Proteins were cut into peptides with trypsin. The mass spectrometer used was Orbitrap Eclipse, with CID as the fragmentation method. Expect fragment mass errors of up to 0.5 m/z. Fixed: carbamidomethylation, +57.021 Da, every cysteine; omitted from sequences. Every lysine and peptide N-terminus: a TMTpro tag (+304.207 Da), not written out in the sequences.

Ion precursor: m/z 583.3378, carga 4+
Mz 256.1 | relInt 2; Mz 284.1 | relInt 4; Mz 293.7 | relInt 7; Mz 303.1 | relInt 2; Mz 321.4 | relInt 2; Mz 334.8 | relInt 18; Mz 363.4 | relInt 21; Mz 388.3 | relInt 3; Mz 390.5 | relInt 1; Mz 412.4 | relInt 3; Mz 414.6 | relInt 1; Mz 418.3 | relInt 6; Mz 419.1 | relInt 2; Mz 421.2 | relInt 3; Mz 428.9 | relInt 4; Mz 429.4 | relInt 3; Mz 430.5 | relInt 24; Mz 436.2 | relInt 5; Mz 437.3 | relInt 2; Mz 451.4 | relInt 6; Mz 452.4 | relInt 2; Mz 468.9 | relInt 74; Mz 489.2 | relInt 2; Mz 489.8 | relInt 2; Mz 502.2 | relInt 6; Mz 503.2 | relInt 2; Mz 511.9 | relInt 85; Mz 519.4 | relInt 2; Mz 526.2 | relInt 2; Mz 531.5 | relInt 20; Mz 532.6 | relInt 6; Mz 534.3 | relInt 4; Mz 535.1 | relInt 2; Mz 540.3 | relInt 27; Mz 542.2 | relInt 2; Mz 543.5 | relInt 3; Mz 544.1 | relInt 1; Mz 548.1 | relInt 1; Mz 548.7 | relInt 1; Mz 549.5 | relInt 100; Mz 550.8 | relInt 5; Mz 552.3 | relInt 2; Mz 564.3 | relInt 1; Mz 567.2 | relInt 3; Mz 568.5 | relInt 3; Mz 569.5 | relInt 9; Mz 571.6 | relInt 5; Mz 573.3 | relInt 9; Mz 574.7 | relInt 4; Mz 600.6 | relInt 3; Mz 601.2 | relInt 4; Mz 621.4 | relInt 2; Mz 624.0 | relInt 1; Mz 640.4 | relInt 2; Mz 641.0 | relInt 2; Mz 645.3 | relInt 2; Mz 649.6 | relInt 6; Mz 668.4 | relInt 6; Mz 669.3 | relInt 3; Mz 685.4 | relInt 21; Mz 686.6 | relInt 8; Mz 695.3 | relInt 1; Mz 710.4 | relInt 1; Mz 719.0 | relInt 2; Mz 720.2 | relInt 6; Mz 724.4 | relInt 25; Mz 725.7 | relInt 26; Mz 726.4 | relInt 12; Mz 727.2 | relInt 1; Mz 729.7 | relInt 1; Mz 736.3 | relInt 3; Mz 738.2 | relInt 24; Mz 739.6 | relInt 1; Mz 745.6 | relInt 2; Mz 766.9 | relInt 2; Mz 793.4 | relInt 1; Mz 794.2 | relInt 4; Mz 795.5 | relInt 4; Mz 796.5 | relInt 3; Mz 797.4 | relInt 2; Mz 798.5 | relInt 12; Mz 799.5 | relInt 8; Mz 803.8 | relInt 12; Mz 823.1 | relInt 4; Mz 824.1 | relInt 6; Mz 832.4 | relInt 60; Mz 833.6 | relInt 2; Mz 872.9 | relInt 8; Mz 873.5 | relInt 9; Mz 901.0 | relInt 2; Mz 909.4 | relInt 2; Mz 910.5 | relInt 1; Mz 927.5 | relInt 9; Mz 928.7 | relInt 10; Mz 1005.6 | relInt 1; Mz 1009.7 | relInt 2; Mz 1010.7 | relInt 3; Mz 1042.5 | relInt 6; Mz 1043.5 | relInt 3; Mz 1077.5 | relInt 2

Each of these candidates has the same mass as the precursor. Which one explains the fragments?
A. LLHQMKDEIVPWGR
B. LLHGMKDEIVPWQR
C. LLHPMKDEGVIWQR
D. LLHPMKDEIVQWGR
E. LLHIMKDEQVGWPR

Candidate B, LLHGMKDEIVPWQR.

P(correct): 99%
Assignments: 293.7 (y4(2+)); 334.8 (b3(2+)); 363.4 (b4(2+)); 418.3 (b1); 468.9 (b7(3+)); 511.9 (b8(3+)); 531.5 (b2); 532.6 (b2 13C); 549.5 (b9(3+)); 685.4 (y5); 738.2 (y9(2+)); 798.5 (y6); 799.5 (y6 13C); 803.8 (y10(2+)); 832.4 (y11(2+)); 873.5 (b10(2+)); 927.5 (y7); 1042.5 (y8); 1043.5 (y8 13C)